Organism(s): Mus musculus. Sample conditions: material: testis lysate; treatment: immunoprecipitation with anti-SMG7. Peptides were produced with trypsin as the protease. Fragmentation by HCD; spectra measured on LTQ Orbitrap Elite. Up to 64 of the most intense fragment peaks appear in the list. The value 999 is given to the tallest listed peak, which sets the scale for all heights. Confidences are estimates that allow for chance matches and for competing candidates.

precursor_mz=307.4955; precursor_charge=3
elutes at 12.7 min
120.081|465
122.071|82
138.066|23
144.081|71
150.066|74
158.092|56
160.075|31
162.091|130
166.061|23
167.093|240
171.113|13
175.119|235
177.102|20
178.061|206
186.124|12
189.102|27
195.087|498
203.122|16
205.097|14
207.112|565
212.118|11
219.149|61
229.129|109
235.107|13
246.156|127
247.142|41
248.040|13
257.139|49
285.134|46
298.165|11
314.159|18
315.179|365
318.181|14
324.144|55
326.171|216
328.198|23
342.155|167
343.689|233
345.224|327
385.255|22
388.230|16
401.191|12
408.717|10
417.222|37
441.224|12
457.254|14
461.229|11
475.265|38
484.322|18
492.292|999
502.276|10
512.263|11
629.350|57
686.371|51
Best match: SFGHFVAR (confidence 99%)
Theoretical neutral mass: 919.4664 Da
Precursor error: -1.9 ppm
Intensity explained: 81%
Bond coverage: 7 of 7
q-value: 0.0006
Protein: Nonsense-mediated mRNA decay factor SMG5 (Smg5, Q6ZPY2)
Measured neutral mass: 919.465 Da
Assignments: 120.081 = Imm-F, 158.092 = y1-17, 167.093 = GH-28 internal, 171.113 = VA internal, 175.119 = y1, 177.102 = FG-28 internal, 195.087 = GH internal, 205.097 = FG internal, 207.112 = a2, 219.149 = FV-28 internal, 229.129 = y2-17, 235.107 = b2, 246.156 = y2, 247.142 = FV internal, 257.139 = HF-28 internal, 285.134 = HF internal, 315.179 = y5^2, 318.181 = FVA internal, 328.198 = y3-17, 342.155 = FGH internal, 343.689 = y6^2, 345.224 = y3, 417.222 = y7^2, 441.224 = GHFV internal, 475.265 = y4-17, 492.292 = y4, 629.350 = y5, 686.371 = y6